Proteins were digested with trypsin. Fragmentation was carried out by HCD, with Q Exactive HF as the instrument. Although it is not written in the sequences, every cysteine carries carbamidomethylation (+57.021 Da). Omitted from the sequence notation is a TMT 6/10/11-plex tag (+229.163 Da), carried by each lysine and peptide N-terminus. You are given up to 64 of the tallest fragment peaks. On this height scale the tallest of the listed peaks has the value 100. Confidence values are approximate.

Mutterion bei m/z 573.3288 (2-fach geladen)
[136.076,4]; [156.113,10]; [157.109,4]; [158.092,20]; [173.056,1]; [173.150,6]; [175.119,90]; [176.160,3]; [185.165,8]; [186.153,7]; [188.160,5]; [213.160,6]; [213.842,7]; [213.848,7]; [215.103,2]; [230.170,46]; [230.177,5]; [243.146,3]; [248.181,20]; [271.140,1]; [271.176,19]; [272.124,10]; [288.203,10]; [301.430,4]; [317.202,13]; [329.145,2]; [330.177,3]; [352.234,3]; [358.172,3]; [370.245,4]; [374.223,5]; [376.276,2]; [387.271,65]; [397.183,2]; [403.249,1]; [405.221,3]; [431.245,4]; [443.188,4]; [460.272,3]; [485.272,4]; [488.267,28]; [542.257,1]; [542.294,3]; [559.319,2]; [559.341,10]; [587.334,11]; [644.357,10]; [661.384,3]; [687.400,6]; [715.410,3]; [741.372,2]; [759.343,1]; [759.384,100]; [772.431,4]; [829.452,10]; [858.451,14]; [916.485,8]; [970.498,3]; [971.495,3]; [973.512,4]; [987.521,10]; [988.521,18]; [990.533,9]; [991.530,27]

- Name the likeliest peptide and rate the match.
  SGGGVGDVLR [firm]

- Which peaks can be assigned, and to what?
  y1 at 175.119; y2 at 288.203; y3 at 387.271; y5 at 559.319; y7 at 715.410; y8 at 772.431; y9 at 829.452; b1 at 317.202; b2 at 374.223; b3 at 431.245; b4 at 488.267; b5 at 587.334; b6 at 644.357; b7 at 759.384; b8 at 858.451; y1-H2O at 157.109; y1-NH3 at 158.092; y2-NH3 at 271.176; y3-NH3 at 370.245; y4-NH3 at 485.272; y5-NH3 at 542.294; b7-H2O at 741.372; a3 at 403.249; a4 at 460.272; a5 at 559.341; internal-GD at 173.056; internal-VL-CO at 185.165; internal-VL at 213.160; internal-DV at 215.103; internal-GGGV at 271.140; internal-VGD at 272.124; internal-GVGD at 329.145; whole tag at 230.170

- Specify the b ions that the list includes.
  b1, b2, b3, b4, b5, b6, b7 and b8.

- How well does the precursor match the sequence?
  We calculate m/z 573.3274, so the error is +2.4 ppm.

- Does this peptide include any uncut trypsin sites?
  Missed cleavages: none.

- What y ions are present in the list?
  y1, y2, y3, y5, y7, y8 and y9.